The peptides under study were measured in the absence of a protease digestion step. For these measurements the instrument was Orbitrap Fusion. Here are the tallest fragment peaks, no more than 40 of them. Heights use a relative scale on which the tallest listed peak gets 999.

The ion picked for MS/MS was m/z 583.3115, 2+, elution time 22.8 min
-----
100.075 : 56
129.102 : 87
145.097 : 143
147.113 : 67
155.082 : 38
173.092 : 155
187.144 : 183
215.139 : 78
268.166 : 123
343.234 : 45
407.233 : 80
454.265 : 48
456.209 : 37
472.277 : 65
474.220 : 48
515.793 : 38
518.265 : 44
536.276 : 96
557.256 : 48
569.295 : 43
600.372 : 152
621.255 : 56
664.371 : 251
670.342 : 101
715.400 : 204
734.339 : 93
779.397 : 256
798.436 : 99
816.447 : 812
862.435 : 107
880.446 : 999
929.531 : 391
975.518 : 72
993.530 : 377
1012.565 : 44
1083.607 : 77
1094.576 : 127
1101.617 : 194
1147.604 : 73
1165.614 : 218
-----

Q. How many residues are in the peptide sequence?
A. Its length is 10 residues.

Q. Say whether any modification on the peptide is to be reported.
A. Reportable modification: yes; oxidation on M8.

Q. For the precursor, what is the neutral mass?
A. Neutral mass: 1164.608 Da; formula: (m/z − 1.00728) × 2.

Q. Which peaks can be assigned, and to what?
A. y1-H2O+ at 129.10; a2+ at 145.10; y1+ at 147.11; b2-H2O+ at 155.08; b2+ at 173.09; internal TI-CO at 187.14; internal TI at 215.14; b3-H2O+ at 268.17; y3-CH4SO+ at 343.23; y3+ at 407.23; y4-CH4SO+ at 472.28; internal TDKE at 474.22; y4-H2O+ at 518.27; y4+ at 536.28; y5-CH4SO+ at 600.37; y5+ at 664.37; y6-CH4SO+ at 715.40; y6+ at 779.40; y7-CH4SO+ at 816.45; y7-H2O+ at 862.44; y7+ at 880.45; y8-CH4SO+ at 929.53; y8-H2O+ at 975.52; y8+ at 993.53; y9+ at 1094.58; p+ at 1165.61

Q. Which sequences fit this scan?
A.
1. ATITDKEM(ox)LK - 99%